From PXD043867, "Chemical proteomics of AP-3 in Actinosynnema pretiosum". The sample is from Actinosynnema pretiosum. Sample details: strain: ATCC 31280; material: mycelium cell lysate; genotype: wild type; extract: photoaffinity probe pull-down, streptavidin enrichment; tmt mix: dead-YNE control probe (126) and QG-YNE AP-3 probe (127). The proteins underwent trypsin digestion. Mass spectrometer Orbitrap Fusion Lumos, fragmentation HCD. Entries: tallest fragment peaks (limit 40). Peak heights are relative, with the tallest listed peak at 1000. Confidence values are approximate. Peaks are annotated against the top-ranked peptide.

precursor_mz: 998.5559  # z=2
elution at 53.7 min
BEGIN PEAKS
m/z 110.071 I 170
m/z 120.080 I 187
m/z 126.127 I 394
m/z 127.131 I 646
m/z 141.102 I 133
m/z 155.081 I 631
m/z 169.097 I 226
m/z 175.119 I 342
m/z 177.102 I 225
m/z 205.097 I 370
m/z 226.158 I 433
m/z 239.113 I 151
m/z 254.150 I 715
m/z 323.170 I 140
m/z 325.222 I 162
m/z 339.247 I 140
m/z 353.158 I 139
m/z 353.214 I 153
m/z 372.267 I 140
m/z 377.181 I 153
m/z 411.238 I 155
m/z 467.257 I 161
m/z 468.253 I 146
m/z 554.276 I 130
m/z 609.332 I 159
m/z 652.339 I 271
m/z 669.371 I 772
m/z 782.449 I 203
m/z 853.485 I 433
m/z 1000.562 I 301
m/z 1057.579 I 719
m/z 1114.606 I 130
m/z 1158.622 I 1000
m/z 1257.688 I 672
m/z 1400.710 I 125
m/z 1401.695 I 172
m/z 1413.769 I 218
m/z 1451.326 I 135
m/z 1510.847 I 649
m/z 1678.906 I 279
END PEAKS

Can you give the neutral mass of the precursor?
It comes to 1995.097 Da, via (m/z − 1.00728) × 2.

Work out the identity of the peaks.
ion	m/z
y1 +R	175.119
y7	669.371
y8 +L	782.449
y9 +A	853.485
y10 +F	1000.562
y11 +G	1057.579
y12 +T	1158.622
y13 +V	1257.688
y15 +GV	1413.769
y16 +P	1510.847
y18 +PA	1678.906
b2 +GF	205.097
y4-NH3	411.238
y7-NH3	652.339
b5-H2O	468.253
a2	177.102
internal-PA-CO	141.102
internal-PG	155.081
internal-PA	169.097
internal-PGV	254.150
internal-PAPG	323.170
internal-TGFA	377.181
F immonium	120.080

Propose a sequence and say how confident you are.
GFLPAPGVVTGFALPSGPGVR, very high, 99%

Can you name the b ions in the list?
b2.